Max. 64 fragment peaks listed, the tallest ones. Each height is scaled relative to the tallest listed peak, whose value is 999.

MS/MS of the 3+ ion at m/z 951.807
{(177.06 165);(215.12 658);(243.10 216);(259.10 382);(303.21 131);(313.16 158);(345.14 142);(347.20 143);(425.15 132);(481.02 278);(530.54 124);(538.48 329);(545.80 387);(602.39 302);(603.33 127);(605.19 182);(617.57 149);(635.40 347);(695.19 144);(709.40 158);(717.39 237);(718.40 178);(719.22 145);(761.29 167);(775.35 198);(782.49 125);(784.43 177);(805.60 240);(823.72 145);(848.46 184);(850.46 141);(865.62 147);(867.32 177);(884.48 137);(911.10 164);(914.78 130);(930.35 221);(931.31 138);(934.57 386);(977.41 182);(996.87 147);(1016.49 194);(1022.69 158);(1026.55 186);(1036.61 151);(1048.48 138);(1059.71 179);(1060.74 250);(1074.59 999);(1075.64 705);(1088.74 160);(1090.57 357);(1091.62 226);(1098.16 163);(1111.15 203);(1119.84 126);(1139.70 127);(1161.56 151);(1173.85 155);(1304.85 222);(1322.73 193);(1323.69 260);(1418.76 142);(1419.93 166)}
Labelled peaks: y3 +AVR 345.14 | y6 +GVT 602.39 | y7 +D 717.39 | y8 +M 848.46 | y9 +E 977.41 | y10 +P 1074.59 | y12 +TM[Oxidation] 1322.73 | b5 635.40 | b8^2+ +PDL 481.02 | b9 +V 1059.71 | b9^2+ 530.54 | b12 +IMD 1418.76 | y6 isotope 603.33 | y10 isotope 1075.64
Best hit: YKELTPDLVIMDITM[Oxidation]PEMDGVTAVR
Probability correct: 85%
Other contenders: YKELTPDLVIM[Oxidation]DITMPEMDGVTAVR, 10%
Localization is not certain.
Modifications: oxidation on M15
Share of listed intensity explained: 30%
Organism: Ruminiclostridium cellulolyticum

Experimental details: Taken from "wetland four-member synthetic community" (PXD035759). Digestion of the proteins employed trypsin. The spectra come from LTQ Orbitrap Elite, and fragmentation was by HCD. Expect fragment mass errors of up to 0.5 m/z.